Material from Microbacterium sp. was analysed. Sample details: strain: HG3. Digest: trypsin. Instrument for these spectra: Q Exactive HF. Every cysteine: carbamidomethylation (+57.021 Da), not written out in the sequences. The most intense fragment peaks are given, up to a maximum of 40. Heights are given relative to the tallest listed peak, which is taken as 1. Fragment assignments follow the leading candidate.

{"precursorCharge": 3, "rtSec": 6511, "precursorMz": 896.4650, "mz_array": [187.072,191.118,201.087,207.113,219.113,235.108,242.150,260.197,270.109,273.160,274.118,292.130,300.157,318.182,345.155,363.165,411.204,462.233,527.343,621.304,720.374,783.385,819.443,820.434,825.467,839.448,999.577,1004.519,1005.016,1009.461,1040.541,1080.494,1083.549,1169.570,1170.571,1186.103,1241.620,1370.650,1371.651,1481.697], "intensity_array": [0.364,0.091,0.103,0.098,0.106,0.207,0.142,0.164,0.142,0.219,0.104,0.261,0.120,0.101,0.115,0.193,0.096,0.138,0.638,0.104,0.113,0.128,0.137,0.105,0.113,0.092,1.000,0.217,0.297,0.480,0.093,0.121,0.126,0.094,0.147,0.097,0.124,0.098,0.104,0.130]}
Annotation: 527.343 -> y4 | 999.577 -> y8 | 1004.519 -> y18²⁺ | 318.182 -> b3 +VAF | 462.233 -> b5 +SG | 274.118 -> int FSG-H2O | 292.130 -> int FSG | 363.165 -> int AFSG | 621.304 -> int PGFGYV | 1005.016 -> y18²⁺ isotope
Leading candidate: VAFSGFAPGFGYVVSSDPLFDVPRR
Confidence: uncertain, 60%
Precursor neutral mass: 2686.373 Da
Likely co-fragmented peptide: DALPDGLTALDYAEASDQDTYTVLK (3+), giving 187.072 -> b2 | 260.197 -> y2 | 300.157 -> b3 | 783.385 -> b8 | 839.448 -> y7 | 1169.570 -> y10